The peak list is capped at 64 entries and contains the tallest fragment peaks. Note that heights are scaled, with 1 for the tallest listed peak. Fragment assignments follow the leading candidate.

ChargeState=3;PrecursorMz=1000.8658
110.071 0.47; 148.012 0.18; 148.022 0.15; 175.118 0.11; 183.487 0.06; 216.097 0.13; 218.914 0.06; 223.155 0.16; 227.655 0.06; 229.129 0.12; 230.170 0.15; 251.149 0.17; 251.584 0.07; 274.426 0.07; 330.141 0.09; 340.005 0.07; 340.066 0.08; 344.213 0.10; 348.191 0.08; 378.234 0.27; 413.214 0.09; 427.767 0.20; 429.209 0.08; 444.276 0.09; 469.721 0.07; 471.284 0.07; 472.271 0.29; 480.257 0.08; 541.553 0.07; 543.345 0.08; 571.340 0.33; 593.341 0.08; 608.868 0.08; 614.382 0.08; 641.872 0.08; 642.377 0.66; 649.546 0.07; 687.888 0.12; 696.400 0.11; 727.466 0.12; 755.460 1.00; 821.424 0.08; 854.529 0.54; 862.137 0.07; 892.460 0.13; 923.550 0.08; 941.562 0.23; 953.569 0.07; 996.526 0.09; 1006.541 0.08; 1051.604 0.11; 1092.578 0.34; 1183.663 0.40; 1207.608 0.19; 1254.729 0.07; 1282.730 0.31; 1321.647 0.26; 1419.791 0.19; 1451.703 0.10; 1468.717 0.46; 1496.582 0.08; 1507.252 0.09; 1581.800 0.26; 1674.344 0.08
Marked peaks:
175.118	y1 +R
480.257	y4 +AYA
593.341	y5 +I
821.424	y7 +NN
892.460	y8 +A
1092.578	y10 +TV
1207.608	y11 +D
1321.647	y12 +N
1468.717	y13 +F
1581.800	y14 +L
344.213	b1 +[TMT6plex]-N
472.271	b2 +Q
571.340	b3 +V
642.377	b4 +A
755.460	b5 +L
854.529	b6 +V
941.562	b7 +S
1183.663	b9 +QN
1282.730	b10 +V
1419.791	b11 +H
229.129	y2-NH3
1451.703	y13-NH3
923.550	b7-H2O
1051.604	b8-H2O
996.526	b16-H2O 2+
444.276	a2
543.345	a3
614.382	a4
727.466	a5
1254.729	a10
216.097	internal SQ
223.155	internal HL-CO
251.149	internal HL
330.141	internal SQN
348.191	internal IAY
413.214	internal ANNI
429.209	internal VSQN
110.071	imm(H)
230.170	tag ion
Top hit: [TMT6plex]-NQVALVSQNVHLFNDTVANNIAYAR
Certainty: 0.99
Modifications: a TMT 6/10/11-plex tag on the N-terminus
Elemental formula: C129[13C]4H211N38[15N]O40
Precursor mass error: -0.8 ppm
Share of listed intensity explained: 78%
Bond coverage: 19 of 24
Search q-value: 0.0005
Precursor neutral mass: 2999.576 Da

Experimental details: The proteins had been digested by trypsin. Analysis was carried out on Orbitrap Fusion Lumos.